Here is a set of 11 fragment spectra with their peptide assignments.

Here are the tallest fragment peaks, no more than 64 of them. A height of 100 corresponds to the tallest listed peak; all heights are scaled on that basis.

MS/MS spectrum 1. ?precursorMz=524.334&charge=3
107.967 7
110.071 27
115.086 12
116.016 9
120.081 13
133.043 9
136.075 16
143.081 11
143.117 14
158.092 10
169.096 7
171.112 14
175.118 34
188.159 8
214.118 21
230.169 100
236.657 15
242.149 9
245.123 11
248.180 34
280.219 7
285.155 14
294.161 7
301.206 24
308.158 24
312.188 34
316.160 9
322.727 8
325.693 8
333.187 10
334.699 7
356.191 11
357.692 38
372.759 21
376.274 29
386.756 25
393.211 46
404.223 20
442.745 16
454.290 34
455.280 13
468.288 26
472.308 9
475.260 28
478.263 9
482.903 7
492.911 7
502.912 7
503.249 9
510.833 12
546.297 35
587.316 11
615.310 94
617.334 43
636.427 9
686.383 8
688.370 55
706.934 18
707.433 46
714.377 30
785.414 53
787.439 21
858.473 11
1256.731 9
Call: [TMT6plex]-K[TMT6plex]GQYIFK[TMT6plex], highly likely, 85%
Peak annotations: 120.081 imm(F), 136.075 imm(Y), 230.169 whole tag, 322.727 b(2)++, 376.274 y(1)+, 386.756 b(3)++, 468.288 b(4)++, 636.427 y(3)+

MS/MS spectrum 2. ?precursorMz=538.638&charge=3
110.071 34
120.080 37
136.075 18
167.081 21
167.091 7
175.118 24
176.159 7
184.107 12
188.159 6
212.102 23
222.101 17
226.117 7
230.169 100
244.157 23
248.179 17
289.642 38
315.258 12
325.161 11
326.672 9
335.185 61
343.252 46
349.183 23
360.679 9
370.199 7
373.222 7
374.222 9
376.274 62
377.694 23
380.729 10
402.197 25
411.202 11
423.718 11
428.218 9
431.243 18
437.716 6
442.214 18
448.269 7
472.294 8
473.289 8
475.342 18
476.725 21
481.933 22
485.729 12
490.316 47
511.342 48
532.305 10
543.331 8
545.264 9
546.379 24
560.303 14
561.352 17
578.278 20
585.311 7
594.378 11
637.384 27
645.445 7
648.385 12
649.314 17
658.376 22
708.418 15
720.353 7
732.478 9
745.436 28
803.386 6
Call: [TMT6plex]-IPAM[Oxidation]PNPSANK[TMT6plex], almost certain, 99%
Peak annotations: 230.169 whole tag, 315.258 a(1)+, 343.252 b(1)+, 373.222 y(5)++, 376.274 y(1)+, 473.289 y(2)-NH3+, 490.316 y(2)+, 511.342 b(3)+, 561.352 y(3)+, 594.378 b(4)-CH4SO+, 648.385 y(4)+, 658.376 b(4)+, 745.436 y(5)+

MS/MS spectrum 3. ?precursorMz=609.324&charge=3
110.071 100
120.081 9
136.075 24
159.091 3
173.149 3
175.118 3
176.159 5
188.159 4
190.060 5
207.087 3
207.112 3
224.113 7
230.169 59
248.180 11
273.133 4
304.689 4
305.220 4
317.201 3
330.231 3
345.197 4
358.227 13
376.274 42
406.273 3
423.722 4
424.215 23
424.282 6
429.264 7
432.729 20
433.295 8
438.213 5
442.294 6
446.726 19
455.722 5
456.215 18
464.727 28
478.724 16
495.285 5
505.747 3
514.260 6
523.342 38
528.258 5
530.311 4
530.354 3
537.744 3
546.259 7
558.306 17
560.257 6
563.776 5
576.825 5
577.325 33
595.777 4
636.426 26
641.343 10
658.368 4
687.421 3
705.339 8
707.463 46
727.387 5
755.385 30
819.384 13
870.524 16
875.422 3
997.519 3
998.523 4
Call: [TMT6plex]-QAEM[Oxidation]NHYALFK[TMT6plex], almost certain, 99%
Peak annotations: 110.071 imm(H), 120.081 imm(F), 136.075 imm(Y), 230.169 whole tag, 330.231 a(1)+, 358.227 b(1)+, 376.274 y(1)+, 429.264 b(2)+, 478.724 b(6)++, 523.342 y(2)+, 530.311 a(3)+, 558.306 b(3)+, 560.257 b(7)++, 595.777 b(8)++, 636.426 y(3)+, 641.343 b(4)-CH4SO+, 705.339 b(4)+, 707.463 y(4)+, 755.385 b(5)-CH4SO+, 819.384 b(5)+, 870.524 y(5)+

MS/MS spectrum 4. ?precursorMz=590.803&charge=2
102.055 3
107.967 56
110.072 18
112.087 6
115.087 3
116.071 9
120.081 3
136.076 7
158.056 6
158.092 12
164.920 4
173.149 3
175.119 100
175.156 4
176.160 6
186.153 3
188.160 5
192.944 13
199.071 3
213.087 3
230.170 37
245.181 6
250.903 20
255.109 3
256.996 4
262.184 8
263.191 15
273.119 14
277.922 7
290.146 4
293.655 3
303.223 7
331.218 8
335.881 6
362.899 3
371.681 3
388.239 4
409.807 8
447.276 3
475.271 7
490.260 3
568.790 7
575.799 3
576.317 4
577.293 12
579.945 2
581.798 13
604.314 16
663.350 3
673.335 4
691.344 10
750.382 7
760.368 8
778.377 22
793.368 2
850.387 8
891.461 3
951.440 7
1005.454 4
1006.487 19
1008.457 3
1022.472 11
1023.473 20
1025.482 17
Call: [TMT6plex]-TGSESSIDR, almost certain, 99%
Peak annotations: 102.055 imm(E), 112.087 imm(R-NH3), 158.092 y(1)-NH3+, 175.119 y(1)+, 230.170 whole tag, 273.119 y(2)-NH3+, 290.146 y(2)+, 303.223 a(1)+, 331.218 b(1)+, 388.239 b(2)+, 447.276 a(3)+, 475.271 b(3)+, 490.260 y(4)+, 576.317 a(4)+, 577.293 y(5)+, 581.798 p-H2O++, 604.314 b(4)+, 663.350 a(5)+, 673.335 b(5)-H2O+, 691.344 b(5)+, 750.382 a(6)+, 760.368 b(6)-H2O+, 778.377 b(6)+, 793.368 y(7)+, 850.387 y(8)+, 891.461 b(7)+, 1006.487 b(8)+

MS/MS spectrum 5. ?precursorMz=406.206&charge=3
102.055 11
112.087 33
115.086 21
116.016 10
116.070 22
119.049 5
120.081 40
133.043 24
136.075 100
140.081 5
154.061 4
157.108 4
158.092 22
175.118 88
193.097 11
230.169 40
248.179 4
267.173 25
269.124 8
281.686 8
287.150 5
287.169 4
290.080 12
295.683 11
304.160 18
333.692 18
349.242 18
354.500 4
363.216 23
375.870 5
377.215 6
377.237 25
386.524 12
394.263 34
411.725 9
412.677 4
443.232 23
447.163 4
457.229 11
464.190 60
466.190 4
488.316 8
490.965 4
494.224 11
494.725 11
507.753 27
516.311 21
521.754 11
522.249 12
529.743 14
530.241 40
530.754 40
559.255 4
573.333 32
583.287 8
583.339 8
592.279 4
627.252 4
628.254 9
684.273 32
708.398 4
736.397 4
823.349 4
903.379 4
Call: [TMT6plex]-FRGYC[Carbamidomethyl]ER, almost certain, 99%
Peak annotations: 102.055 imm(E), 112.087 imm(R-NH3), 120.081 imm(F), 133.043 imm(C(cam)), 136.075 imm(Y), 157.108 y(1)-H2O+, 158.092 y(1)-NH3+, 175.118 y(1)+, 230.169 whole tag, 267.173 b(2)++, 287.169 b(3)-NH3++, 290.080 internal C[Carbamidomethyl]E, 295.683 b(3)++, 304.160 y(2)+, 349.242 a(1)+, 377.215 b(4)++, 377.237 b(1)+, 447.163 y(3)-NH3+, 457.229 b(5)++, 464.190 y(3)+, 516.311 b(2)-NH3+, 521.754 b(6)++, 573.333 b(3)-NH3+, 627.252 y(4)+, 684.273 y(5)+, 736.397 b(4)-NH3+, 823.349 y(6)-NH3+

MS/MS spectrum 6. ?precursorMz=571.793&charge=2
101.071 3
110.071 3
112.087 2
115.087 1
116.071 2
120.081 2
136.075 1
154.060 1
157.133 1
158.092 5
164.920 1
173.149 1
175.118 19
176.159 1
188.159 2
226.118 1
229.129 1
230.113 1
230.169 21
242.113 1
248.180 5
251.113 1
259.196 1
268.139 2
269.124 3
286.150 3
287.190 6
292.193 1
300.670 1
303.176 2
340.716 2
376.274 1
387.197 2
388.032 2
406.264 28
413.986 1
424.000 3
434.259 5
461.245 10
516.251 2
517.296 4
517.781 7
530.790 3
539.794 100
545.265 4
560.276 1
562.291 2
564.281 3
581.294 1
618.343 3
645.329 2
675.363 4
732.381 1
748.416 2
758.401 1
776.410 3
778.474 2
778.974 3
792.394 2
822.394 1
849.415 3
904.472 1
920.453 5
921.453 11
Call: [TMT6plex]-GFM[Oxidation]TGTQR, almost certain, 99%
Peak annotations: 101.071 imm(Q), 112.087 imm(R-NH3), 120.081 imm(F), 158.092 y(1)-NH3+, 175.118 y(1)+, 230.169 whole tag, 259.196 a(1)+, 286.150 y(2)-NH3+, 287.190 b(1)+, 303.176 y(2)+, 387.197 y(3)-NH3+, 406.264 a(2)+, 434.259 b(2)+, 461.245 y(4)+, 517.296 b(3)-CH4SO+, 539.794 p-CH4SO++, 545.265 y(5)-NH3+, 562.291 y(5)+, 581.294 b(3)+, 618.343 b(4)-CH4SO+, 645.329 y(6)-CH4SO+, 675.363 b(5)-CH4SO+, 776.410 b(6)-CH4SO+, 792.394 y(7)-CH4SO+, 822.394 b(6)-H2O+, 904.472 b(7)-CH4SO+

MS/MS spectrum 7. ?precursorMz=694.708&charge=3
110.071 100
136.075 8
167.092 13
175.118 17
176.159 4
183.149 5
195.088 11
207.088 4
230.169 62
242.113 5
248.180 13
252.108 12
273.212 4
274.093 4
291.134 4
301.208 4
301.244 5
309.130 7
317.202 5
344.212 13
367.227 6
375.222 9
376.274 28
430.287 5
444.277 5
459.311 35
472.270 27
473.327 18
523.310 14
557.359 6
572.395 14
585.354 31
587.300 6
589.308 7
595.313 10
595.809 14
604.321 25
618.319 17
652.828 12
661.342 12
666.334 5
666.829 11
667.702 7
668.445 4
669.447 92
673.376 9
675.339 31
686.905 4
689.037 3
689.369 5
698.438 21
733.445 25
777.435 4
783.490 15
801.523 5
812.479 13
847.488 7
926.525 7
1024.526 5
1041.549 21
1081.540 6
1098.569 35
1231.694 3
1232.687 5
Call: [TMT6plex]-NQLLNNDGHNPLM[Oxidation]K[TMT6plex], almost certain, 99%
Peak annotations: 110.071 imm(H), 167.092 internal GH-CO, 195.088 internal GH, 230.169 whole tag, 252.108 internal HN, 309.130 internal GHN, 344.212 b(1)+, 367.227 y(4)++, 376.274 y(1)+, 444.277 a(2)+, 459.311 y(2)-CH4SO+, 472.270 b(2)+, 523.310 y(2)+, 557.359 a(3)+, 572.395 y(3)-CH4SO+, 585.354 b(3)+, 618.319 b(9)++, 666.334 b(10)-H2O++, 666.829 b(10)-NH3++, 669.447 y(4)-CH4SO+, 673.376 p-CH4SO+++, 675.339 b(10)++, 689.037 p-NH3+++, 689.369 p-NH3+++ isotope, 698.438 b(4)+, 733.445 y(4)+, 783.490 y(5)-CH4SO+, 812.479 b(5)+, 847.488 y(5)+, 926.525 b(6)+, 1024.526 b(7)-NH3+, 1041.549 b(7)+, 1081.540 b(8)-NH3+, 1098.569 b(8)+

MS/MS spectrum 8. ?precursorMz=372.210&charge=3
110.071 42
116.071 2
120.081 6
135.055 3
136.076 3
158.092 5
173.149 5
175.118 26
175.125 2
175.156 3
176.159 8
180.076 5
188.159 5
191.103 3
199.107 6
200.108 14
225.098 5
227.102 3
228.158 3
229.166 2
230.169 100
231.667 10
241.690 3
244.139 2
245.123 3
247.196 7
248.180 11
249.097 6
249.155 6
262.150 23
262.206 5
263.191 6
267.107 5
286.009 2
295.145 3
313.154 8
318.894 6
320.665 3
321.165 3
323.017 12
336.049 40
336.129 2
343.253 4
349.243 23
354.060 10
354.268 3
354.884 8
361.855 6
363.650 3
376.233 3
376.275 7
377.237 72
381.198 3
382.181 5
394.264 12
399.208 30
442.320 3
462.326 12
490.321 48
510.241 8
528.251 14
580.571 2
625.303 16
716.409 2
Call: [TMT6plex]-FIPEHSR, almost certain, 99%
Peak annotations: 110.071 imm(H), 120.081 imm(F), 158.092 y(1)-NH3+, 175.118 y(1)+, 191.103 y(3)-H2O++, 199.107 internal PE-CO, 200.108 y(3)++, 225.098 internal HS, 227.102 internal PE, 230.169 whole tag, 244.139 y(2)-H2O+, 245.123 y(2)-NH3+, 249.097 internal EH-H2O, 262.150 y(2)+, 267.107 internal EH, 313.154 y(5)++, 349.243 a(1)+, 377.237 b(1)+, 381.198 y(3)-H2O+, 382.181 y(3)-NH3+, 399.208 y(3)+, 462.326 a(2)+, 490.321 b(2)+, 510.241 y(4)-H2O+, 528.251 y(4)+, 625.303 y(5)+, 716.409 b(4)+

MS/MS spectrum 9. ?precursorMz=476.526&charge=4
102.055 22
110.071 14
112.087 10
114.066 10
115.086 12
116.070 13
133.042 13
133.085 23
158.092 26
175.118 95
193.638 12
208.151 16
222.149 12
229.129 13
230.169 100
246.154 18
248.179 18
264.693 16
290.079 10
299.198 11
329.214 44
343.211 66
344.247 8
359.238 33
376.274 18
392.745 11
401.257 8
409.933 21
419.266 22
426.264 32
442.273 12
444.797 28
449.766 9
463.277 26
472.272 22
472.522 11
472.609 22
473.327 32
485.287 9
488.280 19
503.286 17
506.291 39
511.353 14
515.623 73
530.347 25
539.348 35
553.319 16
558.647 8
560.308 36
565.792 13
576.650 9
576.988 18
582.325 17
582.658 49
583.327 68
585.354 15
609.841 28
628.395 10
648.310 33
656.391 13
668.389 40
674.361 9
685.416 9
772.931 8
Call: [TMT6plex]-RGLEVNK[TMT6plex]C[Carbamidomethyl]EIAR, almost certain, 99%
Peak annotations: 102.055 imm(E), 112.087 imm(R-NH3), 133.042 imm(C(cam)), 158.092 y(1)-NH3+, 175.118 y(1)+, 193.638 b(1)++, 222.149 b(2)++, 229.129 y(2)-NH3+, 230.169 whole tag, 246.154 y(2)+, 290.079 internal C[Carbamidomethyl]E, 343.211 b(4)++, 359.238 y(3)+, 392.745 b(5)++, 419.266 b(7)+++, 426.264 b(2)-NH3+, 449.766 b(6)++, 472.272 p-NH3++++, 472.522 p-NH3++++ isotope, 472.609 b(8)+++, 488.280 y(4)+, 503.286 y(6)++, 515.623 b(9)+++, 539.348 b(3)-NH3+, 553.319 b(10)+++, 560.308 y(7)++, 609.841 y(8)++, 628.395 b(7)++, 648.310 y(5)+, 668.389 b(4)-NH3+, 674.361 y(9)++, 685.416 b(4)+, 772.931 b(9)++

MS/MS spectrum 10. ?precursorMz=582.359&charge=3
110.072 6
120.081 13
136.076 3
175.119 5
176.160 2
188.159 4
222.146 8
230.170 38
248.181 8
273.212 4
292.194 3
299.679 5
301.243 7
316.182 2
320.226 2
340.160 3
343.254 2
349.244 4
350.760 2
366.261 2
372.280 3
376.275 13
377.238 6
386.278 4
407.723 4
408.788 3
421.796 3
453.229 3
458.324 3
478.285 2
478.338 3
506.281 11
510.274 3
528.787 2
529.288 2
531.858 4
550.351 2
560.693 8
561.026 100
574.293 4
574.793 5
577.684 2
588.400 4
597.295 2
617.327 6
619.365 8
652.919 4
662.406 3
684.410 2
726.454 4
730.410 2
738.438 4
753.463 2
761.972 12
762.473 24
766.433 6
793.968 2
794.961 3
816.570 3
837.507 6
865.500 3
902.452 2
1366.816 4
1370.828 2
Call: [TMT6plex]-FELFVM[Oxidation]K[TMT6plex]K[TMT6plex], almost certain, 99%
Peak annotations: 120.081 imm(F), 230.170 whole tag, 349.244 a(1)+, 376.275 y(1)+, 377.238 b(1)+, 478.285 a(2)+, 506.281 b(2)+, 561.026 p-CH4SO+++, 619.365 b(3)+, 738.438 a(4)+, 766.433 b(4)+, 816.570 y(3)-CH4SO+, 837.507 a(5)+, 865.500 b(5)+

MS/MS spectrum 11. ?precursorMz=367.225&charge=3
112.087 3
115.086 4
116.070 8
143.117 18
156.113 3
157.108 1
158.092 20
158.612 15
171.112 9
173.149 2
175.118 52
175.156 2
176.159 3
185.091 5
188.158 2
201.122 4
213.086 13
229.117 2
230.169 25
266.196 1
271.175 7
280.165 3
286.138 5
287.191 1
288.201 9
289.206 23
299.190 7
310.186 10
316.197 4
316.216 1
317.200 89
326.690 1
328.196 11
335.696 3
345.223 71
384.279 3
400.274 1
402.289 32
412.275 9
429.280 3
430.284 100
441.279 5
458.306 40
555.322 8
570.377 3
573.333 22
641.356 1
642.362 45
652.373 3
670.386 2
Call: [TMT6plex]-SLPDLGLR, almost certain, 99%
Peak annotations: 112.087 imm(R-NH3), 143.117 internal LG-CO, 157.108 y(1)-H2O+, 158.092 y(1)-NH3+, 171.112 internal LG, 175.118 y(1)+, 185.091 internal PD-CO, 201.122 internal DL-CO, 213.086 internal PD, 229.117 internal DL, 230.169 whole tag, 271.175 y(2)-NH3+, 286.138 internal DLG, 288.201 y(2)+, 289.206 a(1)+, 317.200 b(1)+, 326.690 y(6)-H2O++, 328.196 y(3)-NH3+, 335.696 y(6)++, 345.223 y(3)+, 402.289 a(2)+, 412.275 b(2)-H2O+, 430.284 b(2)+, 441.279 y(4)-NH3+, 458.306 y(4)+, 555.322 y(5)-H2O+, 573.333 y(5)+, 642.362 b(4)+, 652.373 y(6)-H2O+, 670.386 y(6)+

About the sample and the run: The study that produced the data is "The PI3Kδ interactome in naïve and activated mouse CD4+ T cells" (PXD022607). Sample from Mus musculus. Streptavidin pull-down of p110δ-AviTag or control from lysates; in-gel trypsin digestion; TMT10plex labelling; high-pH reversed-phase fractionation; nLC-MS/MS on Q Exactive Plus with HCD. Experimental condition: material: CD4+ T cell blasts; extract: streptavidin affinity purification; mixed: p110δ-AviTag vs control pull-down, unstimulated vs TCR-stimulated. Proteins were proteolysed with trypsin. Instrument: Q Exactive Plus; fragmentation: HCD.